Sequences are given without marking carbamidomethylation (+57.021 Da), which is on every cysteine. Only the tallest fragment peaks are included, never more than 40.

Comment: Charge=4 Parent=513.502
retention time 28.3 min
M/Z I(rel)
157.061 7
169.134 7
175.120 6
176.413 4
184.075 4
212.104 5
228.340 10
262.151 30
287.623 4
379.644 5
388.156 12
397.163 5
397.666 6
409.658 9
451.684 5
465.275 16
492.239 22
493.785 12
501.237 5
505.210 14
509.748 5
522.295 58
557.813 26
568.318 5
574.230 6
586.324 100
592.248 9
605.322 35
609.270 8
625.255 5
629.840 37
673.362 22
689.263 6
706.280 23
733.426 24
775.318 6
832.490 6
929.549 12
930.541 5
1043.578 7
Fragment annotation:
175.120: y1+ +R
262.151: y2+ +S
492.239: y4+ +TE
605.322: y5+ +I
733.426: y6+ +K
832.490: y7+ +V
929.549: y8+ +P
465.275: y8++
493.785: y9++ +G
1043.578: y10+ +G
522.295: y10++
557.813: y11++ +A
586.324: y12++ +G
629.840: y13++ +S
673.362: y14++ +S
505.210: b4+
592.248: b5+ +S
706.280: b6+ +N
397.163: b7++ +S
574.230: b5-H2O+
287.623: b5-H2O++
689.263: b6-NH3+
775.318: b7-H2O+
388.156: b7-H2O++
212.104: internal GGP
Peptide: KM[Oxidation]NDSNSSGAGGPVKITESR
Assignment confidence: 0.99
Other possibilities: n/a
PTMs: oxidation on M2
Molecular formula: C81H139N27O33S
Theoretical neutral mass: 2049.9749 Da
Share of listed intensity explained: 85%
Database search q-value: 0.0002

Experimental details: Biological source: Mus musculus. Sample details: material: platelet lysate; extract: HILIC glycopeptide enrichment of tryptic peptides. The protease used was trypsin. The mass spectrometer used was Orbitrap Exploris 480, with HCD as the fragmentation method.